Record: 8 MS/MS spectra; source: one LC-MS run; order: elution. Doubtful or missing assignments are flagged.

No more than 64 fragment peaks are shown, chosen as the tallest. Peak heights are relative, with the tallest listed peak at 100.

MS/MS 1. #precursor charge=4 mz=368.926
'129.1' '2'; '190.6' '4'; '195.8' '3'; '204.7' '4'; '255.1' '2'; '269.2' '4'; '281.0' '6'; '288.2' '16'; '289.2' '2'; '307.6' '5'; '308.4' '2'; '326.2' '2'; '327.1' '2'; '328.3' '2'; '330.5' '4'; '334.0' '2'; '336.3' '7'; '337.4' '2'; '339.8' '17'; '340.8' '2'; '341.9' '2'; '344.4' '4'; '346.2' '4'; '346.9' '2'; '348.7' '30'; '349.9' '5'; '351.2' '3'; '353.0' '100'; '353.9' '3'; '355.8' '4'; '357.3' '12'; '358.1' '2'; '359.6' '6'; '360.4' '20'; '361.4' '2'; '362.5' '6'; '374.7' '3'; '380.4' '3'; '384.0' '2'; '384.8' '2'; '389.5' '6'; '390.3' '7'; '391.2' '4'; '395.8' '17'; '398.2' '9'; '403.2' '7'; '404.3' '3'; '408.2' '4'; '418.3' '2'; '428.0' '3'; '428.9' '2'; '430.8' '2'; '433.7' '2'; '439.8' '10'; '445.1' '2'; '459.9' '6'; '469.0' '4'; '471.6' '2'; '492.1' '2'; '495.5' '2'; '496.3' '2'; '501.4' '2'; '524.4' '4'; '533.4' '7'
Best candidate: [+27.9949]-KNHEEEM[+15.9949]KDLR
Certainty: likely, 70%
Next best: K[+27.9949]NHEEEM[+15.9949]KDLR (long shot, 5%)
Precursor neutral mass: 1471.675 Da
Peaks accounted for (first sequence):
339.8 y5++
288.2 y2
439.8 y10+++
398.2 b6++
403.2 y3
408.2 b3

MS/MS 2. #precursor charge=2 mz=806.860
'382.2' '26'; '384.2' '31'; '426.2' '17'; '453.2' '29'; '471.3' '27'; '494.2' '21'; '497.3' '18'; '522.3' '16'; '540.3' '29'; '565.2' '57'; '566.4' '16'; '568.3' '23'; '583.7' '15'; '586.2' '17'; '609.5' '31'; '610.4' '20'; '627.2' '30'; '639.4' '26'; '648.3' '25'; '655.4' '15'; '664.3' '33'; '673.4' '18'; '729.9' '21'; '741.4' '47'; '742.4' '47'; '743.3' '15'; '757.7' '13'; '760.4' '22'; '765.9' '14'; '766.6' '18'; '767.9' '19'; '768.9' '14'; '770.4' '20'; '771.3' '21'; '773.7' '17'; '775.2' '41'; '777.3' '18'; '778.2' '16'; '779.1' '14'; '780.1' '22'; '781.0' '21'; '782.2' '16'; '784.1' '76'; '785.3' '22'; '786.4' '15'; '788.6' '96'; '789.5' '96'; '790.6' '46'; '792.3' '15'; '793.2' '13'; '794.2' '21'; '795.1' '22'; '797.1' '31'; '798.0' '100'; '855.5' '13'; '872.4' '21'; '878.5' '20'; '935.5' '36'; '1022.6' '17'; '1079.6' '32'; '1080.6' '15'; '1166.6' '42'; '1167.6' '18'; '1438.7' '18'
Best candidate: GPYESGSGHS[+27.9949]SGLGHR
Certainty: toss-up, 55%
Next best: GPYESGSGHSS[+27.9949]GLGHR (long shot, 35%)
Precursor neutral mass: 1611.705 Da
Peaks accounted for (first sequence):
798.0 precursor-H2O++
741.4 y7
1166.6 y12
935.5 y9
1079.6 y11
540.3 y11++
648.3 y13++
872.4 b9
729.9 y14++
878.5 y8
1167.6 y12 M+1
1438.7 b15
1022.6 y10
522.3 y5-NH3
1080.6 y11 M+1

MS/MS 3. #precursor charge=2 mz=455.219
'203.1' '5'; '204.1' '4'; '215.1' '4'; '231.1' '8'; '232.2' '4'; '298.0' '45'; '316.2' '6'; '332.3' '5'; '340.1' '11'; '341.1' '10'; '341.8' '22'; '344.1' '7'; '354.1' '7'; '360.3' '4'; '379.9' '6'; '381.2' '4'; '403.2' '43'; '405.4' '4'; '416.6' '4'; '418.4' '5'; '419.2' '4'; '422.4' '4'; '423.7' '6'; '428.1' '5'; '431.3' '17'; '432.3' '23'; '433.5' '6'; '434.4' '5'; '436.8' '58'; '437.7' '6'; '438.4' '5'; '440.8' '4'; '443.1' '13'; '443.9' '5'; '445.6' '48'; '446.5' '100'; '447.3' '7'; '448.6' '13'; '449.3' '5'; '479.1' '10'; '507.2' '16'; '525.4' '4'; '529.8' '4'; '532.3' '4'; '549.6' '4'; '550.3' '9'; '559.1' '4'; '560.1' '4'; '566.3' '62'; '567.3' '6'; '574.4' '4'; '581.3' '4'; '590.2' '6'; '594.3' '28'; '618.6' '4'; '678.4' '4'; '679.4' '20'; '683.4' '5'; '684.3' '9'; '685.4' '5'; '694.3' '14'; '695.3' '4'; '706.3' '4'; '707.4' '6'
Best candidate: DS[+27.9949]LYAQGK
Certainty: toss-up, 45%
Next best: [+27.9949]-DSLYAQGK (long shot, 30%)
Precursor neutral mass: 908.423 Da
Peaks accounted for (first sequence):
446.5 precursor-H2O++
566.3 y5
403.2 y4
679.4 y6
507.2 b4
231.1 b2
344.1 b3
567.3 y5 M+1
316.2 a3
203.1 a2
332.3 y3
706.3 b6

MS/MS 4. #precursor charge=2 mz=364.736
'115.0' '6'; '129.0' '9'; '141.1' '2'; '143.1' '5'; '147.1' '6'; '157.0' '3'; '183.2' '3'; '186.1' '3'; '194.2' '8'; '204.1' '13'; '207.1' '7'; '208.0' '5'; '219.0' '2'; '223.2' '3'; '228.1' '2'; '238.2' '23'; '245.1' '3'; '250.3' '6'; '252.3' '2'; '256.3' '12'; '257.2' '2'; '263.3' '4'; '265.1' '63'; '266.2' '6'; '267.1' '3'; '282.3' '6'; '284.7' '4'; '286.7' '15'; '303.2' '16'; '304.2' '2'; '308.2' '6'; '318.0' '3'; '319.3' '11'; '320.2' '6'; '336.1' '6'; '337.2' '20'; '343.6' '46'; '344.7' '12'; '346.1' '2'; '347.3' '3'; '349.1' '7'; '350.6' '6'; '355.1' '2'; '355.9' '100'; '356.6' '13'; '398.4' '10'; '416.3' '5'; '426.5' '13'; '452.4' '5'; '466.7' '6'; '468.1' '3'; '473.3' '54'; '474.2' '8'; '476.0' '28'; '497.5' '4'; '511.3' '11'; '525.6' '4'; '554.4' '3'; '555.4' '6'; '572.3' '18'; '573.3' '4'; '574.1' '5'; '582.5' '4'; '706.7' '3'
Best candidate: [+27.9949]-KVGIVGK
Certainty: very likely, 85%
Theoretical neutral mass: 727.4592 Da
Precursor neutral mass: 727.457 Da
Peaks accounted for:
355.9 precursor-H2O++
473.3 y5
238.2 b2-H2O
572.3 y6
303.2 y3
286.7 y6++
204.1 y2
426.5 b4
356.6 precursor-NH3++
256.3 b2
129.0 a1 or y1-H2O
474.2 y5 M+1
147.1 y1
555.4 y6-NH3
416.3 y4
582.5 b6
573.3 y6 M+1
157.0 b1

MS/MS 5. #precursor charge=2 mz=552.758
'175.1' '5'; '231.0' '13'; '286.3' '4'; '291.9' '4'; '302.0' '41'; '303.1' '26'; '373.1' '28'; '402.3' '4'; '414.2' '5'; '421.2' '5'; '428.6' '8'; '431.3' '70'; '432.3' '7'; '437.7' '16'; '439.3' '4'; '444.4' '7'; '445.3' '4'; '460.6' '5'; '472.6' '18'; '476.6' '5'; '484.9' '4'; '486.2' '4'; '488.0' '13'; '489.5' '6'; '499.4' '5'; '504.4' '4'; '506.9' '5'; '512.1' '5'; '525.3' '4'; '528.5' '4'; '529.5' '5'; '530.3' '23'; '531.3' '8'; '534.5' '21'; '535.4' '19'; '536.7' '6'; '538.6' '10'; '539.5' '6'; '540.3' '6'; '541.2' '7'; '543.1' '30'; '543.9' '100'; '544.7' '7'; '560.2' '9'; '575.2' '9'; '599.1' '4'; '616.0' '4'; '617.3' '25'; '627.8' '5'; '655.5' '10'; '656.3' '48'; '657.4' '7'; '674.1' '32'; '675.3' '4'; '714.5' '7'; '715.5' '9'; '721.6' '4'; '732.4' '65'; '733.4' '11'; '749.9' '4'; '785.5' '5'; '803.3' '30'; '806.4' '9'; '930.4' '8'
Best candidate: [+27.9949]-MAAADSVQQR
Certainty: very likely, 90%
Theoretical neutral mass: 1103.5030 Da
Precursor neutral mass: 1103.501 Da
Peaks accounted for:
543.9 precursor-H2O++
431.3 y3
732.4 y6
656.3 b7-H2O
302.0 b3
674.1 b7
803.3 y7
373.1 b4
303.1 y2
617.3 y5
530.3 y4
437.7 y8++
488.0 b5
231.0 b2
733.4 y6 M+1
575.2 b6
930.4 b9
428.6 y8-H2O++
531.3 y4 M+1
432.3 y3 M+1
657.4 b7-H2O M+1
414.2 y3-NH3
175.1 y1
675.3 b7 M+1
402.3 y7++

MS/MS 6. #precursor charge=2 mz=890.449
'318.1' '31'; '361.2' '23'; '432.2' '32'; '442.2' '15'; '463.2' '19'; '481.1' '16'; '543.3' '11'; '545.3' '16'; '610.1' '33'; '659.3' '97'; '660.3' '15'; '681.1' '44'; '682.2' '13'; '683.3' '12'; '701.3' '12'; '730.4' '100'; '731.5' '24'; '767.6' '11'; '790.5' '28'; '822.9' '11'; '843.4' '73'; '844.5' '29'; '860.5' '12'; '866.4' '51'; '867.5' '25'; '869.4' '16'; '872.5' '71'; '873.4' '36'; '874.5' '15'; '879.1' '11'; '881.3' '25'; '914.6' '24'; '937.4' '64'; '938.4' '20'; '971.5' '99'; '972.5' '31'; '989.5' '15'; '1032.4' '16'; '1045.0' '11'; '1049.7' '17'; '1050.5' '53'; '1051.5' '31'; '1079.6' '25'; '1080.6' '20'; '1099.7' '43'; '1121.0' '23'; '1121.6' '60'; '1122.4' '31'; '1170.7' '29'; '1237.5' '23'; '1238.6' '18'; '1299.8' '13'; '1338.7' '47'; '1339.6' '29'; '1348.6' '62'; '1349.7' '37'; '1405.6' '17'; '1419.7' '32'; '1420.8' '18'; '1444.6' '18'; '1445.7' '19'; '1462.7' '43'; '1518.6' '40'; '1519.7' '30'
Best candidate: [+27.9949]-FASFEAQGALANIAVDK
Certainty: very likely, 90%
Theoretical neutral mass: 1778.8839 Da
Precursor neutral mass: 1778.883 Da
Peaks accounted for:
730.4 y7
971.5 y10
659.3 y6
843.4 y8
937.4 b9
1348.6 b13
1121.6 b11
1050.5 b10
866.4 b8
1099.7 y11
1518.6 b15
1349.7 b13 M+1
610.1 b5
432.2 y4
1419.7 b14
1122.4 b11 M+1
972.5 y10 M+1
1051.5 b10 M+1
1519.7 b15 M+1
1170.7 y12
844.5 y8 M+1
881.3 precursor-H2O++
867.5 b8 M+1
731.5 y7 M+1
914.6 y9
361.2 y3
938.4 b9 M+1
463.2 b4-H2O
1420.8 b14 M+1
1032.4 b10-H2O
481.1 b4
545.3 y5
660.3 y6 M+1
767.6 y15++

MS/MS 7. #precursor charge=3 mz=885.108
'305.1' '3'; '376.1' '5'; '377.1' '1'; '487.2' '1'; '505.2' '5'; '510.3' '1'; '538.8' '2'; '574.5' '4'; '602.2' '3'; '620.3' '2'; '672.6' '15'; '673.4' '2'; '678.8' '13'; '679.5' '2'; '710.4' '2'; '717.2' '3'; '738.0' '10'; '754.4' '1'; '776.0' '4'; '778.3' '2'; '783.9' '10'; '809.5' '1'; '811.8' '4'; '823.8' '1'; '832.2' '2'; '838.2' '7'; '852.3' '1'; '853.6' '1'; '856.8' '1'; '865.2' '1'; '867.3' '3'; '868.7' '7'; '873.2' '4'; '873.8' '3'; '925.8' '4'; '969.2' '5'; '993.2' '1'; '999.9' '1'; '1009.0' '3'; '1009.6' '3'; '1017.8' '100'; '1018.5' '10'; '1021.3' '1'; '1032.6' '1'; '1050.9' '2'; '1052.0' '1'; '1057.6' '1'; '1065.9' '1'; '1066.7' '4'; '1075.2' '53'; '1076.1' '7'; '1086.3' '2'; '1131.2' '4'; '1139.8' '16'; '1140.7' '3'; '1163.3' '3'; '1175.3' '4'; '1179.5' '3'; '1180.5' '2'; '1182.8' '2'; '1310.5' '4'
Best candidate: [+27.9949]-IYAEDPSNNFMPVAGPLVHLSTPR
Certainty: very likely, 85%
Theoretical neutral mass: 2652.3006 Da
Precursor neutral mass: 2652.302 Da
Peaks accounted for:
1017.8 y19++
1075.2 y20++
1139.8 y21++
672.6 y13++
678.8 y19+++
783.9 y22+++
738.0 y14++
868.7 y16++
376.1 b3
505.2 b4
969.2 y18++
1175.3 y22++
1310.5 b11
574.5 y11++
717.2 b6
1179.5 b10
602.2 b5-H2O
305.1 b2
1180.5 b10 M+1
538.8 y10++
377.1 b3 M+1

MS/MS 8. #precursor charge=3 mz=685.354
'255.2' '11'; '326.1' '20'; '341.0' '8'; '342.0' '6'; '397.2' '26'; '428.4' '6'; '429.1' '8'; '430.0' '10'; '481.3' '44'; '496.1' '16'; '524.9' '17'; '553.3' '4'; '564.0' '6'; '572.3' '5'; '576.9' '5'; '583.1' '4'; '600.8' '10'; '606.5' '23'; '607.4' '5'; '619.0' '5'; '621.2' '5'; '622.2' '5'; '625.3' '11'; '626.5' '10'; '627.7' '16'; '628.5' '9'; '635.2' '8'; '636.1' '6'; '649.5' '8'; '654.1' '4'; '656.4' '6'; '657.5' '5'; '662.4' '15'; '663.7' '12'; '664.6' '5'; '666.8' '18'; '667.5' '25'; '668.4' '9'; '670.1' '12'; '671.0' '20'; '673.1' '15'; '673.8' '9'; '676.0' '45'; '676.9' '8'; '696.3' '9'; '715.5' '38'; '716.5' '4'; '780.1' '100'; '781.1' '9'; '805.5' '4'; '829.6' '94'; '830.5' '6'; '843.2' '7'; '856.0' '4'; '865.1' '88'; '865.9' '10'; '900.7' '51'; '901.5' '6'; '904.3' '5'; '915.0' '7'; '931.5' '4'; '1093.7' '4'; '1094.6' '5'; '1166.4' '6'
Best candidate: [+27.9949]-LLAAVEAFYSPPSHDRPR
Certainty: very likely, 85%
Theoretical neutral mass: 2053.0381 Da
Precursor neutral mass: 2053.040 Da
Peaks accounted for:
780.1 y13++
829.6 y14++
865.1 y15++
900.7 y16++
481.3 y8++
715.5 y12++
397.2 b4
606.5 y10++
671.0 y11-H2O++
326.1 b3
524.9 y9++
496.1 b5
625.3 b6
255.2 b2
600.8 y16+++
696.3 b7
635.2 b12-H2O++
856.0 y15-H2O++
931.5 b17-H2O++

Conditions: The origin of the sample is Homo sapiens. Sample details: strain: JVM-3; material: cells; treatment: Siglec-7-Fc bait; extract: streptavidin pull-down of proximity-biotinylated proteins. Digestion enzyme: trypsin. Instrument = LTQ Orbitrap Elite; fragmentation = CID. Fragment m/z values are accurate only to about 0.5.